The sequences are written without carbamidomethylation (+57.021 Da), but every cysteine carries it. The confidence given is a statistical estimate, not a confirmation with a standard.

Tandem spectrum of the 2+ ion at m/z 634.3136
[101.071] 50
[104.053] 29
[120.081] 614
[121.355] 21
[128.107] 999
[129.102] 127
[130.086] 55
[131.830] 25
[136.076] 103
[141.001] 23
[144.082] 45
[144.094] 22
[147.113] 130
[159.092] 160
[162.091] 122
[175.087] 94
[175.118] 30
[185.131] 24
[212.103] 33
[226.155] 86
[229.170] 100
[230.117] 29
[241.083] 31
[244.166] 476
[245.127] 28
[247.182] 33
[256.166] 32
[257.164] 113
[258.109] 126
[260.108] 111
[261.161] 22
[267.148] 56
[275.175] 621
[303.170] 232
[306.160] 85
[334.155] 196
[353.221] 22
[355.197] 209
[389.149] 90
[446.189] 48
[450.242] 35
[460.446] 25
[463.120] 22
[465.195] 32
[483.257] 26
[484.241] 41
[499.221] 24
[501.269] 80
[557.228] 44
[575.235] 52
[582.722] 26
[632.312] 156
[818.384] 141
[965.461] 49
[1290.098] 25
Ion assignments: 147.113 y1, 244.166 y2, 501.269 y4, 632.312 y5, 818.384 y6, 965.461 y7, 303.170 b2, 450.242 b3, 129.102 y1-H2O, 130.086 y1-NH3, 226.155 y2-H2O, 355.197 y3-H2O, 483.257 y4-H2O, 484.241 y4-NH3, 128.107 a1, 275.175 a2, 230.117 internal QE-CO, 258.109 internal QE, 260.108 internal MQ, 306.160 internal FW-CO, 334.155 internal FW, 389.149 internal MQE, 446.189 internal WMQ, 465.195 internal FWM, 101.071 immonium Q, 104.053 immonium M, 120.081 immonium F, 159.092 immonium W
Candidate peptides:
1. [Acetyl]-LFFWMQEPK	near certain, 99%
Calculated monoisotopic mass: 1266.6107 Da
Mass error: +1.5 ppm
Source protein: Proteasomal ubiquitin receptor ADRM1 (ADRM1, Q16186)
Protein positions: 105-113
Organism: Homo sapiens
Measured neutral mass: 1266.613 Da
Residues whose order the peaks leave open: L1-F2, Q6-E7

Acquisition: The origin of the sample is Homo sapiens. Experimental condition: material: ejaculated spermatozoa. Proteins were cut into peptides with trypsin. Frag. method: HCD.